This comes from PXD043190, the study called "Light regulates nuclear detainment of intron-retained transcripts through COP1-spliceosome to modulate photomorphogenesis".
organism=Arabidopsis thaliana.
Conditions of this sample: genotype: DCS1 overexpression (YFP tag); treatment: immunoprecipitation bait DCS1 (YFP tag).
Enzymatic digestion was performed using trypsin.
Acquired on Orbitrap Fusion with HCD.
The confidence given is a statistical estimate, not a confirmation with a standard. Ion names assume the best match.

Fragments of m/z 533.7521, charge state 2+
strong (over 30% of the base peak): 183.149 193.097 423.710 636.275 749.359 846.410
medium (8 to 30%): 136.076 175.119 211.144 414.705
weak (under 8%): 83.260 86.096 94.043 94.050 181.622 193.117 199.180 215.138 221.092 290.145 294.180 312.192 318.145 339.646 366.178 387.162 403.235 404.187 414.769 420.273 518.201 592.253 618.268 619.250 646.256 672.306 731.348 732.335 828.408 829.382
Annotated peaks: y1 = 175.119, y2 = 290.145, y3 = 404.187, y5 = 636.275, y6 = 749.359, y7 = 846.410, y7^2 = 423.710, b2 = 221.092, b3 = 318.145, y3-NH3 = 387.162, y4-NH3 = 518.201, y5-H2O = 618.268, y5-NH3 = 619.250, y6-H2O = 731.348, y6-NH3 = 732.335, y6-H2O^2 = 366.178, y7-H2O = 828.408, y7-NH3 = 829.382, y7-H2O^2 = 414.705, a2 = 193.097, int. PL-CO = 183.149, int. PL = 211.144, int. LT = 215.138, int. PLT-H2O = 294.180, int. PLT = 312.192, imm L/I = 86.096, imm Y = 136.076
Plausible peptides: {"GYPLTMNDR": 0.99}
Modifications: none
Molecular formula: C45H71N13O15S
Theoretical neutral mass: 1065.4913 Da
Mass error: -1.6 ppm
Bond coverage: 6 of 8
Residues the ladder does not order: G1-Y2, T5-M6